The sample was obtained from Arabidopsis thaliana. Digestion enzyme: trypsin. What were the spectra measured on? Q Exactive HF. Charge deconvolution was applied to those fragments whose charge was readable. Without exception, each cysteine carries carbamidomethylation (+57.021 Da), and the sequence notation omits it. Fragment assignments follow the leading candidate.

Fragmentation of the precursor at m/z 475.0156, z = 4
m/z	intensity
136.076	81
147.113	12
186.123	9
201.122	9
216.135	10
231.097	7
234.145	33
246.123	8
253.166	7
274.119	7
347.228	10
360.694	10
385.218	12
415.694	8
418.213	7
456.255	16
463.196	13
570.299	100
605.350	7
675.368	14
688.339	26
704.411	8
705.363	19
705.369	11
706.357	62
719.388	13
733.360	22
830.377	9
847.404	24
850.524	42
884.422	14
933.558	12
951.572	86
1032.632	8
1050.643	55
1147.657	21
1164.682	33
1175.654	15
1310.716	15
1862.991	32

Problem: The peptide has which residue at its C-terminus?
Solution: Lysine, written K.

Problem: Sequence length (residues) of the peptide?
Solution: The peptide is 16 residues long.

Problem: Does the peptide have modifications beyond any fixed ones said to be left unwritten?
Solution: No modifications to list.

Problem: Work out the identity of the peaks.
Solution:
* 147.113 = y1
* 234.145 = y2
* 347.228 = y3
* 850.524 = y7
* 951.572 = y8
* 1050.643 = y9
* 1164.682 = y10
* 385.218 = b3
* 456.255 = b4
* 570.299 = b5
* 733.360 = b6
* 847.404 = b7
* 216.135 = y2-18
* 933.558 = y8-18
* 1032.632 = y9-18
* 1147.657 = y10-17
* 1310.716 = y11-17
* 253.166 = b2-17
* 830.377 = b7-17
* 415.694 = b7-17^2
* 705.369 = a6
* 201.122 = VT internal
* 463.196 = ANYN internal
* 136.076 = imm. Y

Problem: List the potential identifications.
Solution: IRDANYNVTLRPHISK - confident, 99%

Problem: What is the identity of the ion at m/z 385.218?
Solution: The peak at m/z 385.218 belongs to b3, i.e. the first 3 residues (IRD), charge 1+.

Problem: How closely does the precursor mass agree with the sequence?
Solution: Against the calculated m/z of 475.0155, the error is +0.2 ppm.